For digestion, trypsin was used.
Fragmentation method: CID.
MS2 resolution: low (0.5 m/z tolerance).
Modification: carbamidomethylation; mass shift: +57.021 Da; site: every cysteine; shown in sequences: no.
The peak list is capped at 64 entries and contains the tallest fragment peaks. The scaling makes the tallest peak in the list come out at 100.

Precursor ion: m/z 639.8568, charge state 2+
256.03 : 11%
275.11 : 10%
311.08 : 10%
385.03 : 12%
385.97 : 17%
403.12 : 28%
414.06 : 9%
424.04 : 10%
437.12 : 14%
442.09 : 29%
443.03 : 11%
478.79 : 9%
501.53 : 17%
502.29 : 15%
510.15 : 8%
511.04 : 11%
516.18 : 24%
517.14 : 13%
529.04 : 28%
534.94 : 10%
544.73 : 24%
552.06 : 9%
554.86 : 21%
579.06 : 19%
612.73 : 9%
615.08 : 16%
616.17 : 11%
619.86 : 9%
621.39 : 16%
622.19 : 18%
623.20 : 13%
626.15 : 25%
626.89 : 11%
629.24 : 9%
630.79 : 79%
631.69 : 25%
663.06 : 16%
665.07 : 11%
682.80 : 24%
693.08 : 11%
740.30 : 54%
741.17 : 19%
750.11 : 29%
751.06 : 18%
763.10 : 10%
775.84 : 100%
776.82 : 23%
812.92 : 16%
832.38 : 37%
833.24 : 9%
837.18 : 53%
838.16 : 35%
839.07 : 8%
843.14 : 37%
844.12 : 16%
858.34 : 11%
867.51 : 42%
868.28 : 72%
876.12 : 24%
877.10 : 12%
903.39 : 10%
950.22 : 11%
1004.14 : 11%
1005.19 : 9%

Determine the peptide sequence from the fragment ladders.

The neutral mass calculated from the precursor m/z 639.8568 and charge 2+ is 1277.699 Da.

y ladder, read from the C-terminal end, beginning with water plus a proton (19.018):
y2 275.11: +256.09 = tentatively K/Q + K/Q
y3 403.12: +128.01 = K/Q
y4 516.18: +113.06 = L/I
y5 663.06: +146.88 = F
y6 750.11: +87.05 = S
y7 837.18: +87.07 = S
y8 950.22: +113.04 = L/I
Final y -> MH+: 328.49 = residues not identified by this step

Here is the b series, read from the N-terminus and starting from a proton (1.007):
b(n) 442.09: +441.08 = residues not identified by this step
b(n) 529.04: +86.95 = S
b(n) 763.10: +234.06 = possibly A + Y, or F + S, or H + P, or M(+15.99) + S
b(n) 876.12: +113.02 = L/I
Mass difference, last b ion to MH+ minus H2O: 384.58 = residues not identified by this step

Putting the steps together: <gap 328.49>LSSFL(K/Q)<gap 256.09>. This is not a full sequence. Leu and Ile weigh the same, so both are written L.

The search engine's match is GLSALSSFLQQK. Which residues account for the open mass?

The gap of 328.49 is GLSA, calculated 328.175.
The gap of 256.09 is QK, calculated 256.154.
Its calculated mass is 1277.698 Da, and the precursor gives 1277.699.

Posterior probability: 99%
Peaks accounted for:
630.79  parent-H2O²⁺
837.18  y(7)
838.16  y(7) M+1
442.09  b(5)
750.11  y(6)
403.12  y(3)
529.04  b(6)
876.12  b(9)
516.18  y(4)
751.06  y(6) M+1
385.97  y(3)-NH3
663.06  y(5)
385.03  y(3)-H2O
877.10  b(9) M+1
443.03  b(5) M+1
950.22  y(8)
511.04  b(6)-H2O or y(9)²⁺
858.34  b(9)-H2O
311.08  b(4)-H2O
763.10  b(8)
424.04  b(5)-H2O
275.11  y(2)
414.06  a(5)